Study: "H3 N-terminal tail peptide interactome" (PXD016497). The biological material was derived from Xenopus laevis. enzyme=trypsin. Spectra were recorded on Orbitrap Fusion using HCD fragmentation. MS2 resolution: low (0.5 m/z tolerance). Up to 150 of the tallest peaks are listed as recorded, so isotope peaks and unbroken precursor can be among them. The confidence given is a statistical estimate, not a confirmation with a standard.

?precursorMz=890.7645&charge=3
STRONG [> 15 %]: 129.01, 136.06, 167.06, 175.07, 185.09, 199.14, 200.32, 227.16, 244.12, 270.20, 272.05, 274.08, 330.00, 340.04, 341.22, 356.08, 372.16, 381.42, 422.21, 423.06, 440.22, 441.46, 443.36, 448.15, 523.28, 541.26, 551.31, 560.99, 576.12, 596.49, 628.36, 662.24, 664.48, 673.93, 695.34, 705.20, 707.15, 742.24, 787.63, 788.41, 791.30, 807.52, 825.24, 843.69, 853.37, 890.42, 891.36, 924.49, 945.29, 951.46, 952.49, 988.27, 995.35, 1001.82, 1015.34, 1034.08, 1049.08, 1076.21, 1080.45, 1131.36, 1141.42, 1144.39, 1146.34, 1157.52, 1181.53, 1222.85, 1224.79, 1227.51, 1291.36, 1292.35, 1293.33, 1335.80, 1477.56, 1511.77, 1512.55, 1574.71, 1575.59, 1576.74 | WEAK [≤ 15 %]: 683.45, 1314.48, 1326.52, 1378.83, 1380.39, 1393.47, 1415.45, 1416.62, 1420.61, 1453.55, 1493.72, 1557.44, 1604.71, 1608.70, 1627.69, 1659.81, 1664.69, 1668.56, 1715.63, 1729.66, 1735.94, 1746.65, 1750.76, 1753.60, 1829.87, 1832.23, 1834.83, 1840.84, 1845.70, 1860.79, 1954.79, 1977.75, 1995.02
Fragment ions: 175.07 y1+ +R, 274.08 y2+ +V, 448.15 y4+ +CA, 576.12 y5+ +Q, 705.20 y6+ +E, 1015.34 y8+ +YM[Oxidation], 1144.39 y9+ +E, 1291.36 y10+ +F, 1477.56 y12+ +SV, 1574.71 y13+ +P, 787.63 y13++, 1746.65 y15+ +AT, 1845.70 y16+ +V, 1222.85 y22++, 227.16 b2+ +II, 356.08 b3+ +E, 825.24 b8+, 924.49 b9+ +V, 995.35 b10+ +A, 1729.66 y15-NH3+, 199.14 a2+, 136.06 imm Y
Putative peptide: IIEEAPATVATPSVFEYM[Oxidation]EQCAVR
Match confidence: high
Chemical formula: C117H184N28O39S2; Theoretical neutral mass: 2669.2717 Da; Error: -0.0 ppm; Intensity explained: 26%; Cleavages seen: 15 of 23; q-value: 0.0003; Residues whose order the peaks leave open: E4-T8, S13-V14, Y17-M18, C21-A22